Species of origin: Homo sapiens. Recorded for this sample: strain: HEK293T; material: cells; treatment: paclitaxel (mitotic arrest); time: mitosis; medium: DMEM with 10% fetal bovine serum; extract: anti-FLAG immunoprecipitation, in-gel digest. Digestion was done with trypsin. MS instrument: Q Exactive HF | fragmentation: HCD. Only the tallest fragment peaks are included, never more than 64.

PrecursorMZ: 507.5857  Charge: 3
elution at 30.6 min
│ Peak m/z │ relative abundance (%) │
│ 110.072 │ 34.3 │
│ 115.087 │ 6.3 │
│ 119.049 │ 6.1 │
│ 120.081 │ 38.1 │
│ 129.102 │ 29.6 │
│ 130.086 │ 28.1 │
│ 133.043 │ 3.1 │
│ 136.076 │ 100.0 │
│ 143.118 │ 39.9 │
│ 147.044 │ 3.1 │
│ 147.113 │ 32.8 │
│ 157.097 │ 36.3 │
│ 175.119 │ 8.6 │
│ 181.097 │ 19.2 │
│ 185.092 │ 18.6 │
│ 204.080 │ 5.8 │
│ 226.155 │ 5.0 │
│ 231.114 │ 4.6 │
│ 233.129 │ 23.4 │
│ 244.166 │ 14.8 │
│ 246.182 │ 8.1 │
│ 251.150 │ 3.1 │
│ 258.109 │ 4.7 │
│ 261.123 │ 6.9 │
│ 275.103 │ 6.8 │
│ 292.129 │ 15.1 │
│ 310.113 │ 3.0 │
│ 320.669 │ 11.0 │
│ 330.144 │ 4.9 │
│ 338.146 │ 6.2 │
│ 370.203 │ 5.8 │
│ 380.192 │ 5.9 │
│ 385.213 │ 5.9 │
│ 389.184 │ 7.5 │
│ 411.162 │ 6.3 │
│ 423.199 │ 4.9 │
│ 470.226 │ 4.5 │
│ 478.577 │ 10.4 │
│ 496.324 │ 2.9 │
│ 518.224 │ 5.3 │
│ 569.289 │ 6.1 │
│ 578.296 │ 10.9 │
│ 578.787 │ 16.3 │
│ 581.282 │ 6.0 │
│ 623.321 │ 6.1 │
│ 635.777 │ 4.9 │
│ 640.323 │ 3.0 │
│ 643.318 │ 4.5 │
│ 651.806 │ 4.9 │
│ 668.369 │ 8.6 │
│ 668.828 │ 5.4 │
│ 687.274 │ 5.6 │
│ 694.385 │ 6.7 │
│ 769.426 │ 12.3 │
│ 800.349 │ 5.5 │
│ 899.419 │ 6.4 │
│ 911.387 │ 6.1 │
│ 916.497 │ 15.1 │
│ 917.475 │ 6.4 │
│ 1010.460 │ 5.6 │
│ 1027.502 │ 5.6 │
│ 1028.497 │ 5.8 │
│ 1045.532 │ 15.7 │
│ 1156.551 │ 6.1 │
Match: SPYQEFTD[+57.0215]HLVK 0.75 / SPYQEFTDH[+57.0215]LVK 0.10
The site of the modification is ambiguous.
Taxon: Homo sapiens
Annotation (top candidate):
110.072 H immonium
120.081 F immonium
129.102 y1-H2O
130.086 y1-NH3
136.076 Y immonium
147.113 y1
157.097 a2
185.092 b2
233.129 internal PY-CO
246.182 y2
251.150 internal HL
258.109 internal QE
261.123 internal PY
292.129 internal YQ
310.113 internal D[+57.0215]H
330.144 b3-H2O
385.213 y6++
389.184 internal PYQ
411.162 internal TD[+57.0215]H
423.199 internal D[+57.0215]HL
478.577 y11+++
496.324 y4
518.224 internal PYQE
578.296 y9-H2O++
578.787 y9-NH3++
668.369 y5
668.828 y10++
769.426 y6
916.497 y7
1028.497 y8-NH3
1045.532 y8
1156.551 y9-NH3